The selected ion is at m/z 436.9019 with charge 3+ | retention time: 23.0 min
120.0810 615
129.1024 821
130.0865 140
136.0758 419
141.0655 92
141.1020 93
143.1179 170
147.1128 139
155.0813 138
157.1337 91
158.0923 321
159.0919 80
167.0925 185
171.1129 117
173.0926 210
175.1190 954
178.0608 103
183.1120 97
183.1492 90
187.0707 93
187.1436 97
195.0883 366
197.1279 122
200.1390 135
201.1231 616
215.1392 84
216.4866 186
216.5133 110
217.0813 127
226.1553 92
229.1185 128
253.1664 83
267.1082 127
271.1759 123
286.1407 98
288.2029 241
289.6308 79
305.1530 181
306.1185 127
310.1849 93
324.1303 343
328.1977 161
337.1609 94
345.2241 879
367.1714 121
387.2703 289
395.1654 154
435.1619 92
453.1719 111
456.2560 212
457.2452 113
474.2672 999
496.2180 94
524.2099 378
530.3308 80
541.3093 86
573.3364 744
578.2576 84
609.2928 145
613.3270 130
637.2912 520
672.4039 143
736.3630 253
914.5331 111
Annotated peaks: {"474.2672": "y4+", "175.1190": "y1+", "345.2241": "y3+", "573.3364": "y5+", "201.1231": "int(VE-CO)", "637.2912": "b6+", "524.2099": "b5+", "195.0883": "int(GH)", "324.1303": "int(EGH)", "158.0923": "y1-NH3+", "736.3630": "b7+", "288.2029": "y2+", "456.2560": "y4-H2O+", "173.0926": "a2+", "167.0925": "int(GH-CO)", "143.1179": "int(GL-CO)", "328.1977": "y3-NH3+", "395.1654": "b4+", "672.4039": "y6+", "229.1185": "int(VE)", "306.1185": "int(EGH-H2O)", "267.1082": "int(HE)", "271.1759": "y2-NH3+", "367.1714": "a4+", "171.1129": "int(GL)", "457.2452": "y4-NH3+", "453.1719": "int(EGHE)", "914.5331": "y8+", "286.1407": "int(VEG)", "496.2180": "a5+", "187.0707": "int(EG)"}
Candidates:
1. AEGHELVVEGLR | 99%
PTMs: none
Molecular formula: C56H93N17O19
Calculated monoisotopic mass: 1307.6834 Da
Precursor mass error: +0.4 ppm
Bond coverage: 8 of 11
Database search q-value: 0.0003
Protein match: Rab GDP dissociation inhibitor (AA0117_g1274, A0A177DZI0)
Neutral mass: 1307.684 Da
Order taken from the database: A1-H4

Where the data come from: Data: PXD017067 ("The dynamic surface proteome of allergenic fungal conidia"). Recorded for this sample: organism: Alternaria alternata; material: resting conidia. The sample was digested using trypsin. These spectra were measured on Q Exactive.